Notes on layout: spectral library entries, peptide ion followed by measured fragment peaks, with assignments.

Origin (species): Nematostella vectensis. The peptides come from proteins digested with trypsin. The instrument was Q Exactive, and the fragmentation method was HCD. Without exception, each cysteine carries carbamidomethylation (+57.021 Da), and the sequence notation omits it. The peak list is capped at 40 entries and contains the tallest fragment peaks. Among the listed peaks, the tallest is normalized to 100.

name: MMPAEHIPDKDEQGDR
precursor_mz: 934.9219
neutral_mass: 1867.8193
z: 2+
mass/charge	Int. %	ion
129.102	4
169.098	7	internal-PA
175.120	19	y1
187.090	6
210.025	2
223.156	6	internal-HI-CO
235.095	9	a2
251.151	9	internal-HI
263.088	6	b2
267.108	4	internal-EH
298.141	13	internal-PAE
380.193	4	internal-EHI
429.179	4	internal-MPAE
435.199	16	internal-PAEH
475.227	6	y4
520.287	5
548.284	23	internal-PAEHI
604.269	13	y5
655.313	8	y11^2
655.806	5
669.285	8	a6
679.319	4
697.281	22	b6
719.298	4	y6
782.371	10	a7
795.362	4	y14-NH3^2
803.878	52	y14^2
810.364	38	b7
847.394	18	y7
869.386	4
869.891	5
871.496	7
926.413	4	p-NH3^2
926.896	4
1042.440	4	y9-NH3
1059.474	100	y9
1172.559	16	y10
1309.617	13	y11
1606.734	6	y14
1694.706	4	b15
$$$$
ID confidence: 99%

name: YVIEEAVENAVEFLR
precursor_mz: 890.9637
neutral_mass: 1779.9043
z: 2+
mass/charge	Int. %	ion
129.102	48
136.076	84	imm Y
147.113	15
159.092	43
175.120	49	y1
197.130	16
199.072	14
201.124	42	internal-VE-CO
213.160	14	internal-VI
215.139	39	internal-IE-CO
216.099	24
228.135	15
229.119	22	internal-VE
235.144	76	a2
243.134	58	internal-IE
261.162	20	internal-FL
263.140	100	b2
268.167	17
298.142	17
318.111	15
331.124	20
460.168	43
564.316	16	y4
634.313	15	b5
671.415	13
705.349	19	b6
816.481	15
848.463	42	y7
945.520	13
977.518	73	y8
1076.577	39	y9
1077.577	50	y9 isotope
1108.594	52
1147.613	56	y10
1207.660	21
1208.656	23
1250.656	13
1276.652	21	y11
1405.715	47	y12
1406.689	19
$$$$
ID confidence: 99%